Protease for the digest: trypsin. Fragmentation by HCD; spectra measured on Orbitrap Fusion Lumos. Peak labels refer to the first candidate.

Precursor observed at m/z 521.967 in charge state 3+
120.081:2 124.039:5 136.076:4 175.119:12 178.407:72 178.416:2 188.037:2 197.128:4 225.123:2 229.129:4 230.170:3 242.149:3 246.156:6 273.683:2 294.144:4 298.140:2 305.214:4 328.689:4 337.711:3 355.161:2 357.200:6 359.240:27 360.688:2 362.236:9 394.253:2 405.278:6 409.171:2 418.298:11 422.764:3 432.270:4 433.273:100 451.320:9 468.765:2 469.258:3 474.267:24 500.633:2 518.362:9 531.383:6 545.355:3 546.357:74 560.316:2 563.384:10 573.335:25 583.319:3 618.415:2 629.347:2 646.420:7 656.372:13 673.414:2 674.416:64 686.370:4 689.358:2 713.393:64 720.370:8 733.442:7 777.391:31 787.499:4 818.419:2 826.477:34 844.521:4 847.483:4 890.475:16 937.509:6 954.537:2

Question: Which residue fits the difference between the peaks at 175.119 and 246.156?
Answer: The two peaks differ by 71.037; this matches alanine (A), residue mass 71.037.

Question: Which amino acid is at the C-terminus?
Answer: Arginine (R)

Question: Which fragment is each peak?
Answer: 175.119: y1+; 246.156: y2+; 359.240: y3+; 474.267: y4+; 573.335: y5+; 720.370: y6+; 360.688: y6++; 777.391: y7+; 890.475: y8+; 362.236: b1+; 433.273: b2+; 546.357: b3+; 674.416: b4+; 787.499: b5+; 844.521: b6+; 229.129: y2-NH3+; 656.372: y6-CH4SO+; 328.689: y6-CH4SO++; 713.393: y7-CH4SO+; 826.477: y8-CH4SO+; 954.537: y9-CH4SO+; 405.278: a2+; 518.362: a3+; 646.420: a4+; 500.633: parent-CH4SO+++; 242.149: internal LQ; 305.214: cleaved tag

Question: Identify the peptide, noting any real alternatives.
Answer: [+304.2071]-GALQLGM[+15.9949]VDIAR [firm]